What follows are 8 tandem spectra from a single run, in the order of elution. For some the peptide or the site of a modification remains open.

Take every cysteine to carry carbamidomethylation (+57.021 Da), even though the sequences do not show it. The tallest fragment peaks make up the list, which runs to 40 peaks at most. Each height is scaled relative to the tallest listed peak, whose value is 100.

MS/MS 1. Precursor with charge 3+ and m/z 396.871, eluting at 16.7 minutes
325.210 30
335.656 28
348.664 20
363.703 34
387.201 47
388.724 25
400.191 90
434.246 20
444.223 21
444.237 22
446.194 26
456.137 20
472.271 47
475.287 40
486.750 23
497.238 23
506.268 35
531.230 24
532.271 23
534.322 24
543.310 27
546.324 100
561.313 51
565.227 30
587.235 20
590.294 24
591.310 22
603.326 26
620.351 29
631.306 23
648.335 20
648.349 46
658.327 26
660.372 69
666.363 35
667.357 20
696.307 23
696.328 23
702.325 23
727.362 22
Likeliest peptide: RENVTGEVER (weak)
Ion assignments: 400.191 b3 | 532.271 y4

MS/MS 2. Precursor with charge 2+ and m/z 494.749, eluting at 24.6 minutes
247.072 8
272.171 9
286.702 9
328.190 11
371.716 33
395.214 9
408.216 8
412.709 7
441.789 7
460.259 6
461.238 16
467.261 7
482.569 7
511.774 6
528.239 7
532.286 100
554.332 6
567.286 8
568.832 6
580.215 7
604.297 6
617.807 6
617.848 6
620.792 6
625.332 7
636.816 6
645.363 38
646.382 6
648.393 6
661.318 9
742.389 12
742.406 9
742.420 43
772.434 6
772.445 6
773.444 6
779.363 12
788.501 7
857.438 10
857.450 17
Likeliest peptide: DMPLAENAK (moderate)
Ion assignments: 247.072 b2 | 461.238 y4 | 528.239 b5 | 645.363 y6 | 742.406 y7

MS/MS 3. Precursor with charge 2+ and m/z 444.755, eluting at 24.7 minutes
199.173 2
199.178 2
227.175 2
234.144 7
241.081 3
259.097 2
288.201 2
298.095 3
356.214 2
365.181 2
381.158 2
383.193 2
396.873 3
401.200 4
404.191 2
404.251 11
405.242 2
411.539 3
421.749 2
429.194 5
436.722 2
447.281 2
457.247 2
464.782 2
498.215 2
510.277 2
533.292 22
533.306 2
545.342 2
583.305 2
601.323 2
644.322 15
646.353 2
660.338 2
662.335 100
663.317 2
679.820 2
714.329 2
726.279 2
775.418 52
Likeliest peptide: IIEEGLSK (very strong)
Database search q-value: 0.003
Species: Candidatus Lokiarchaeum
Ion assignments: 199.178 a2 | 227.175 b2 | 234.144 y2 | 356.214 b3 | 404.251 y4 | 429.194 internal IEEG | 533.292 y5 | 644.322 y6-H2O | 662.335 y6 | 775.418 y7

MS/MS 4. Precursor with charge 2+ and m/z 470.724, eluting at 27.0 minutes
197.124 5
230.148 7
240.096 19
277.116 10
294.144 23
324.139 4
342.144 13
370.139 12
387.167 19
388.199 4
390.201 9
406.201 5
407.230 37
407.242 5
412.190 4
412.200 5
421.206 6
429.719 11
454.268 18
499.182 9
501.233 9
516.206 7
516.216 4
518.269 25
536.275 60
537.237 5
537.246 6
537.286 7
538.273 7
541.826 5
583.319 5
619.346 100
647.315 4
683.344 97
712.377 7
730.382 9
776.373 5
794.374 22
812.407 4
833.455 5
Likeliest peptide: EQFEIM(+15.99)K (very strong)
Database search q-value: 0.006
Species: Candidatus Lokiarchaeum
Ion assignments: 230.148 y2-CH4SO | 240.096 b2-H2O | 277.116 internal FE | 294.144 y2 | 387.167 b3-H2O | 390.201 y3-NH3 | 406.201 y6^2 | 407.230 y3 | 516.206 b4-H2O | 518.269 y4-H2O | 536.275 y4 | 537.237 internal FEIM(+15.99) | 619.346 y5-CH4SO | 647.315 b5 | 683.344 y5 | 794.374 y6-NH3

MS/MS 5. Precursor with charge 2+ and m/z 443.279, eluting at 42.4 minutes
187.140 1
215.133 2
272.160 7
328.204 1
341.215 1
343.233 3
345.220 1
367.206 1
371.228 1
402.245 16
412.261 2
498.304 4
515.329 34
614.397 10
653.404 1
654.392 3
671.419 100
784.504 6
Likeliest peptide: TLGVLGIGR (very strong)
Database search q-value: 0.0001
Species: Candidatus Lokiarchaeum
Ion assignments: 272.160 b3 | 341.215 internal LGIG | 343.233 a4 | 345.220 y3 | 371.228 b4 | 402.245 y4 | 498.304 y5-NH3 | 515.329 y5 | 614.397 y6 | 654.392 y7-NH3 | 671.419 y7 | 784.504 y8

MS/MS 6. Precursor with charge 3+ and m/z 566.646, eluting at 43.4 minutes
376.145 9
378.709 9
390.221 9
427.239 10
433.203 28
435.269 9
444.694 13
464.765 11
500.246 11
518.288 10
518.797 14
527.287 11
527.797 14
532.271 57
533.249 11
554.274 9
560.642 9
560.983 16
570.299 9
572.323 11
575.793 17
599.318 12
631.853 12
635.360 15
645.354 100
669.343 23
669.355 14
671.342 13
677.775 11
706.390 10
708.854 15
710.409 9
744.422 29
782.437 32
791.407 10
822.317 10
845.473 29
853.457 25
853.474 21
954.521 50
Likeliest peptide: FNRPPGLATVLVGNDK (strong)
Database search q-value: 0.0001
Species: Candidatus Lokiarchaeum
Ion assignments: 390.221 a3 | 427.239 b8^2 | 433.203 y4 | 518.288 b10-H2O^2 | 527.287 b10^2 | 532.271 y5 | 560.642 parent-H2O^3 | 560.983 parent-NH3^3 | 631.853 y13-H2O^2 | 645.354 y6 | 669.343 b6 | 710.409 y14-NH3^2 | 744.422 y7 | 782.437 b7 | 845.473 y8 | 853.474 b8 | 954.521 b9

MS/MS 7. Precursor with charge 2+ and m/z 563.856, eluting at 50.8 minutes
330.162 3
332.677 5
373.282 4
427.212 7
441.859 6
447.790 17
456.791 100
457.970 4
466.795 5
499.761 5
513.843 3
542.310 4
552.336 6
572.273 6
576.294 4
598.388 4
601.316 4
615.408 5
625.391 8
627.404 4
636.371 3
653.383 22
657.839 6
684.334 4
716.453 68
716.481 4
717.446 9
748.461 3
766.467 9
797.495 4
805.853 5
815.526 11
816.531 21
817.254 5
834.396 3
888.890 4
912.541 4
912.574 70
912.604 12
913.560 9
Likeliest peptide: TIPVTEIILK (very strong)
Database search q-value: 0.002
Species: Candidatus Lokiarchaeum
Ion assignments: 373.282 y3 | 447.790 y8-H2O^2 | 456.791 y8^2 | 598.388 y5-NH3 | 615.408 y5 | 653.383 internal PVTEII | 716.453 y6 | 815.526 y7 | 912.574 y8

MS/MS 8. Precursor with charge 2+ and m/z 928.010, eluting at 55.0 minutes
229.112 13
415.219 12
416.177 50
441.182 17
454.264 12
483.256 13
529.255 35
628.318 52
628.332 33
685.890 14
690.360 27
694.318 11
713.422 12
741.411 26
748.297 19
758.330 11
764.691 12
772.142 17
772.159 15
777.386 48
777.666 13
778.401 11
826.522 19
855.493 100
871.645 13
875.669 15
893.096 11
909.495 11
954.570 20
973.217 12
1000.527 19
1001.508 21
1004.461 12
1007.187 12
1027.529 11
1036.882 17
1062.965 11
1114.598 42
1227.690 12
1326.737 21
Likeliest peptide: NSDVIVICVPTPVSINK (strong)
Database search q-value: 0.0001
Species: Candidatus Lokiarchaeum
Ion assignments: 415.219 internal SDVI | 416.177 b4 | 529.255 b5 | 628.332 b6 | 713.422 a7 | 741.411 b7 | 855.493 y8 | 954.570 y9 | 1000.527 b9 | 1114.598 y10 | 1227.690 y11 | 1326.737 y12

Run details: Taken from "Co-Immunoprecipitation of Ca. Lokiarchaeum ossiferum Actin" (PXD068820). This one is from Candidatus Lokiarchaeum ossiferum. Recorded for this sample: material: formaldehyde-crosslinked cell lysate; treatment: anti-Lokiactin antibody pull-down; extract: immunoprecipitation, on-bead digest. Proteolytic enzyme: trypsin. MS instrument: timsTOF HT.